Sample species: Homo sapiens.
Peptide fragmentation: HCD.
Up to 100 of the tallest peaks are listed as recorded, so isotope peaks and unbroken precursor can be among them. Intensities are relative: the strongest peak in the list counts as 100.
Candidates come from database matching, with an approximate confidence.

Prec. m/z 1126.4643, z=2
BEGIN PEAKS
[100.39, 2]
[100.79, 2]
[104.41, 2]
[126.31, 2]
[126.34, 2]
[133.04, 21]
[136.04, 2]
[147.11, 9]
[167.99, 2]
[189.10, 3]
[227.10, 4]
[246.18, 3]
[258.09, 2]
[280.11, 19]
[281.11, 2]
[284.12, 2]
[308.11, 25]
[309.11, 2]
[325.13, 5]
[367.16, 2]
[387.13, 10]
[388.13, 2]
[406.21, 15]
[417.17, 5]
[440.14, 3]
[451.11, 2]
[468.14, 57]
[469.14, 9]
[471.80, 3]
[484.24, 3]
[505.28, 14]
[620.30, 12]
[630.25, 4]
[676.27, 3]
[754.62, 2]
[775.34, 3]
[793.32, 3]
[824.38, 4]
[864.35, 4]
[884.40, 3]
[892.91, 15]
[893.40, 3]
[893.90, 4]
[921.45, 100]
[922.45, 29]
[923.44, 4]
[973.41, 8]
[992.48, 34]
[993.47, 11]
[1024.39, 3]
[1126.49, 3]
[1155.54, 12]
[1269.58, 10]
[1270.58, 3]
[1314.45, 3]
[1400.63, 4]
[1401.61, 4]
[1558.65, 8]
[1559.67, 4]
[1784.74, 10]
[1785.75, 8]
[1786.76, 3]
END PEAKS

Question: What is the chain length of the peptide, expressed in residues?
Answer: Length: 19 residues.

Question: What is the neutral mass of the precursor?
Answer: 2250.914 Da, i.e. (m/z − 1.00728) × 2.

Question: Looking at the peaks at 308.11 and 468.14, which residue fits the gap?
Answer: Delta = 160.03; match: cysteine (C) with carbamidomethylation (residue mass 160.03).

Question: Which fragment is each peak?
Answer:
* 133.04 = a1
* 147.11 = y1
* 227.10 = int PE
* 246.18 = y2
* 258.09 = int C(+57.02)P
* 280.11 = a2
* 281.11 = a2 13C
* 284.12 = int PEG
* 308.11 = b2
* 309.11 = b2 13C
* 387.13 = int C(+57.02)PE
* 406.21 = y3
* 417.17 = int PGFD
* 440.14 = a3
* 468.14 = b3
* 469.14 = b3 13C
* 505.28 = y4
* 620.30 = y5
* 630.25 = int PEGTMN
* 676.27 = int PGFDVC(+57.02)
* 824.38 = y7
* 884.40 = y16-NH3++
* 892.91 = y16++
* 893.40 = y16++ 13C
* 893.90 = y16++ 13C2
* 921.45 = y8
* 922.45 = y8 13C
* 992.48 = y9
* 1155.54 = y10
* 1269.58 = y11
* 1270.58 = y11 13C
* 1314.45 = b11-NH3
* 1400.63 = y12

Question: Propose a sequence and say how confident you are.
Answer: C(+57.02)FC(+57.02)PEGTMNYAPGFDVC(+57.02)VK (confidence 99%)